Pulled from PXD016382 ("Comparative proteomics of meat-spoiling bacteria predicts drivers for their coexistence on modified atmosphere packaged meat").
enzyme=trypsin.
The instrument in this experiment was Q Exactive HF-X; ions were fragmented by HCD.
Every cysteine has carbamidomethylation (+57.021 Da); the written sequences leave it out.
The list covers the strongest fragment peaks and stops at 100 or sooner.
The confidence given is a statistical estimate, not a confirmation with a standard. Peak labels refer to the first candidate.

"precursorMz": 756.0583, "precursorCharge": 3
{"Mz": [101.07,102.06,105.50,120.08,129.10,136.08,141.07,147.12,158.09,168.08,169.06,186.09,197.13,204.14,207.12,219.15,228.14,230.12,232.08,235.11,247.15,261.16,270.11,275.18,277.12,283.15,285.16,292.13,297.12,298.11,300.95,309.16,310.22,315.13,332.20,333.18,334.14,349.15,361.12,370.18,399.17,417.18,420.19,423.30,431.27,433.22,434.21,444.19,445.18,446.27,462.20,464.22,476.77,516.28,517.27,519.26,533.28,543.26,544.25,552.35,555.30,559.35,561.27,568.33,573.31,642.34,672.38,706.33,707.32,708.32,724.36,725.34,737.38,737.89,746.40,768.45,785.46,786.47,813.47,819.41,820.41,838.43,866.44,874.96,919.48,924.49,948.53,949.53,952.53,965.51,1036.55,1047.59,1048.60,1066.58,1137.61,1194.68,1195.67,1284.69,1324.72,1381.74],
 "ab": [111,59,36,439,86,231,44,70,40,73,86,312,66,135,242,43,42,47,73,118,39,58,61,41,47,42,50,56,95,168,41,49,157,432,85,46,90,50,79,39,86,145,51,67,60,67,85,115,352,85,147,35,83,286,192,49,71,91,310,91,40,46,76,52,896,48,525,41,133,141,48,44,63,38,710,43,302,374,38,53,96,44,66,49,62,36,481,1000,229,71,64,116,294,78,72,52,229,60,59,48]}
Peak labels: 101.07 [immonium Q]; 120.08 [immonium F]; 129.10 [y1-H2O]; 136.08 [immonium Y]; 147.12 [y1]; 204.14 [y2]; 207.12 [a2]; 235.11 [b2]; 261.16 [y3]; 292.13 [b3]; 431.27 [y5]; 476.77 [y10++]; 519.26 [b5]; 568.33 [y6]; 768.45 [y8]; 819.41 [b8]; 952.53 [y10]; 1066.58 [y11]; 1137.61 [y12]; 1284.69 [y13]
First choice: AYGQVATQYFANPSSLHGLGGK (99%)
Elemental formula: C102H152N28O31
Calculated monoisotopic mass: 2265.1178 Da
Precursor mass error: +15.5 ppm
Intensity explained: 17%
Backbone bonds with an ion: 14 of 21
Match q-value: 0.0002
Precursor neutral mass: 2265.153 Da
Another precursor seems to contribute: QGEFVYIVGPSGAGK, charge 2, m/z 754.90; its peaks: 186.09 [b2]; 275.18 [y3]; 315.13 [b3]; 332.20 [y4]; 462.20 [b4]; 561.27 [b5]; 573.31 [y7]; 672.38 [y8]; 785.46 [y9]; 948.53 [y10]; 1047.59 [y11]; 1194.68 [y12]